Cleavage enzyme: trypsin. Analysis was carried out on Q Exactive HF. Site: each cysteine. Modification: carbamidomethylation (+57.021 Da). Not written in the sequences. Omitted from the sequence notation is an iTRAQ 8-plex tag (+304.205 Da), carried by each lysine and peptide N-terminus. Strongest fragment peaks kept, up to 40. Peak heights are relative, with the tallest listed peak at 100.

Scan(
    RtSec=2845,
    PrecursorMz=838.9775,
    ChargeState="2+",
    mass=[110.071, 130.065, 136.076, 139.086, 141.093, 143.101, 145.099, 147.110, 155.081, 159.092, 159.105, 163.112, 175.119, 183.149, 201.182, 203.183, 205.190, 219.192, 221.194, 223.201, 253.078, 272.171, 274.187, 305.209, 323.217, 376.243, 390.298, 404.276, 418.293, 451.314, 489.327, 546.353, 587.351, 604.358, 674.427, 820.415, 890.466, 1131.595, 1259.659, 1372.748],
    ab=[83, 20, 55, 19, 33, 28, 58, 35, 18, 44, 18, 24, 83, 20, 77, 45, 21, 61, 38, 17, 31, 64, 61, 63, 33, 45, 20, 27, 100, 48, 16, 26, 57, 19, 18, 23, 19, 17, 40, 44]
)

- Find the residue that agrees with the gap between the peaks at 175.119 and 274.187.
  For a gap of 99.068, the match is valine (V), with residue mass 99.068.

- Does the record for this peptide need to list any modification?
  None.

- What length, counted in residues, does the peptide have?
  Residues: 12.

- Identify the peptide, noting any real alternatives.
  IQQLTSDAIEVR
Certainty: confident, 99%

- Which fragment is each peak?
  418.29 = b1; 175.12 = y1; 274.19 = y2; 587.35 = y5; 1259.66 = y11; 546.35 = b2; 390.30 = a1; 890.47 = y8; 674.43 = b3; 1131.60 = y10

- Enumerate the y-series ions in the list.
  y1, y2, y5, y8, y10 and y11.

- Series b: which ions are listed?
  b1, b2 and b3.

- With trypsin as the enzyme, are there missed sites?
  No missed cleavages.

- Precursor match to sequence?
  The theoretical m/z is 838.9779, which gives an error of -0.4 ppm.